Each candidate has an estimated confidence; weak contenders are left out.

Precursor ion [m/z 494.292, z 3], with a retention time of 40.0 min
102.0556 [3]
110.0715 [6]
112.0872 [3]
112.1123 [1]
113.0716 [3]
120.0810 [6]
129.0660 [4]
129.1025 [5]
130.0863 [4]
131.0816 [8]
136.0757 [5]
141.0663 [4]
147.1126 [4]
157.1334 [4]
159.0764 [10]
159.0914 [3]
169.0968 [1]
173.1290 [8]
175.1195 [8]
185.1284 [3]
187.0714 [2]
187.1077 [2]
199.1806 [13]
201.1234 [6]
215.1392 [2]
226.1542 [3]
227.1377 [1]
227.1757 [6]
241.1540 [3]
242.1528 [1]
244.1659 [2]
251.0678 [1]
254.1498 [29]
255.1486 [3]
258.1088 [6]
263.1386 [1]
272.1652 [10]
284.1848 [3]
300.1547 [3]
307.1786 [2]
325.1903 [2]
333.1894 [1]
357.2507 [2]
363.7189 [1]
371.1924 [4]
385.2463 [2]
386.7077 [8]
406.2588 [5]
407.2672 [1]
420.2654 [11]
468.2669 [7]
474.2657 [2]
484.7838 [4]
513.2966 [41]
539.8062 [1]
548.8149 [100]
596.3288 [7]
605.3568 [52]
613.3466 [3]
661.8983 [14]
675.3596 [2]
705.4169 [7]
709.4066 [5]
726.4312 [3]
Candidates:
1. ASLLAGELLQGRPR - 0.99
Modifications: none
Formula: C64H113N21O19
Matched intensity: 84%
Cleavages seen: 10 of 13
Neutral mass: 1479.854 Da
Stretches of unproven order: A5-G6, Q10-R12
Annotation:
102.0556 immonium E
112.0872 immonium R-NH3
129.0660 AG internal
131.0816 a2
141.0663 b2-H2O
157.1334 LA-CO internal
159.0764 b2
173.1290 SL-CO internal
175.1195 y1
185.1284 LA internal
187.0714 GE internal
199.1806 LL-CO internal
201.1234 SL internal
227.1757 LL internal
244.1659 a3
254.1498 b3-H2O
255.1486 y2-NH3
258.1088 AGE internal
272.1652 b3
300.1547 GEL internal
307.1786 y5++
357.2507 a4
363.7189 y6++
371.1924 LAGE internal
385.2463 b4
420.2654 y7++
468.2669 y4-NH3
484.7838 y8++
513.2966 b6
539.8062 y10-H2O++
548.8149 y10++
596.3288 y5-NH3
605.3568 b12++
613.3466 y5
661.8983 y12++
705.4169 y13++
709.4066 y6-NH3
726.4312 y6

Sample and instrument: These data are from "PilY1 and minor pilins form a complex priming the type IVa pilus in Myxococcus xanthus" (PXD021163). This one is from Myxococcus xanthus DK 1622. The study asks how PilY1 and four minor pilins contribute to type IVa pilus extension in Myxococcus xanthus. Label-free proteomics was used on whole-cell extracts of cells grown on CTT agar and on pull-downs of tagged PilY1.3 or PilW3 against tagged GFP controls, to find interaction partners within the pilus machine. Experimental condition: strain: DK1622 derivative. Proteins were proteolysed with trypsin. What were the spectra measured on? Q Exactive.